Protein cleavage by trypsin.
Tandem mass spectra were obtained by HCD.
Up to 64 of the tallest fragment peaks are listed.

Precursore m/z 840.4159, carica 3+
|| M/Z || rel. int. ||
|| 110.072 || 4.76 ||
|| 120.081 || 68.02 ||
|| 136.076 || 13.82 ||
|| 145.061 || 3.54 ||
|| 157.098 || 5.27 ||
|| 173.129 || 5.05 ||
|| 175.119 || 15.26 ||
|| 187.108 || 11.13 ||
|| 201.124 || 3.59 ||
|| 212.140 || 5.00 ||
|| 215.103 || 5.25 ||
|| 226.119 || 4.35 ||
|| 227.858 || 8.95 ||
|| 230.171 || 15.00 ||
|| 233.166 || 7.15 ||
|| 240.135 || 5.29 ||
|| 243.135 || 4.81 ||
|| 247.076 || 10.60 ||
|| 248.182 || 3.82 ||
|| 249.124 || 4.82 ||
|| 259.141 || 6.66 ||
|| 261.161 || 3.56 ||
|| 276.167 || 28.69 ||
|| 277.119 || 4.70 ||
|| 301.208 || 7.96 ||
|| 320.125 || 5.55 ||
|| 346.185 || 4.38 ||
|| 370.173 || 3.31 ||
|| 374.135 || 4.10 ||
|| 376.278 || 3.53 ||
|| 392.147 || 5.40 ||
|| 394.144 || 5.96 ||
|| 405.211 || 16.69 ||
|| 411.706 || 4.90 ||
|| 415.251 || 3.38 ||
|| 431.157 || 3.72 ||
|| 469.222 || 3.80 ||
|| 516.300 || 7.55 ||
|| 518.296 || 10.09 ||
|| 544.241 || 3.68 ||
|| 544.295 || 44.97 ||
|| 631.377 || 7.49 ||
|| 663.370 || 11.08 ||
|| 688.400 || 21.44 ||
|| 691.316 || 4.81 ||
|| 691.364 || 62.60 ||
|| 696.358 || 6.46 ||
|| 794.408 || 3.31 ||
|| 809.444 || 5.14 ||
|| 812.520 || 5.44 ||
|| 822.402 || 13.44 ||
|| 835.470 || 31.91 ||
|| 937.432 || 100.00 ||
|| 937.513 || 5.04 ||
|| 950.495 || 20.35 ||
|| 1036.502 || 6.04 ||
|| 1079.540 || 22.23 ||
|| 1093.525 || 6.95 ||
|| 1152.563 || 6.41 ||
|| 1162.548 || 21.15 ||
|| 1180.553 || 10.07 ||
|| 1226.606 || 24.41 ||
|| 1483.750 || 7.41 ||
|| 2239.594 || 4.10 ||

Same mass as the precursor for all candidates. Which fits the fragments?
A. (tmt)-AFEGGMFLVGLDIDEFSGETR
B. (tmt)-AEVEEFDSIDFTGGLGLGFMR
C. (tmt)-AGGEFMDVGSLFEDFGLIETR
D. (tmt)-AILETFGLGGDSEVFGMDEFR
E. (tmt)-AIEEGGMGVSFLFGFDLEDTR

C ((tmt)-AGGEFMDVGSLFEDFGLIETR). Per candidate, the matched b and y ions number 7 for A, 2 for B, 20 for C, 3 for D and 3 for E.

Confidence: near certain, 99%
What each peak is:
175.119 y1
276.167 y2
405.211 y3
518.296 y4
631.377 y5
688.400 y6
835.470 y7
950.495 y8
1079.540 y9
1226.606 y10
1483.750 y13
301.208 b1
415.251 b3
544.295 b4
691.364 b5
822.402 b6
937.432 b7
1036.502 b8
1093.525 b9
1180.553 b10
259.141 y2-NH3
1162.548 b10-H2O
516.300 a4
663.370 a5
794.408 a6
1152.563 a10
145.061 GS internal
157.098 VG internal
173.129 SL-CO internal
187.108 DV-CO internal
201.124 SL internal
215.103 DV internal
233.166 LF-CO internal
243.135 IE internal
247.076 MD internal
249.124 EF-CO internal
261.161 LF internal
277.119 EF internal
320.125 DFG internal
374.135 FED-H2O internal
392.147 FED internal
394.144 FMD internal
120.081 immonium F
230.171 tag ion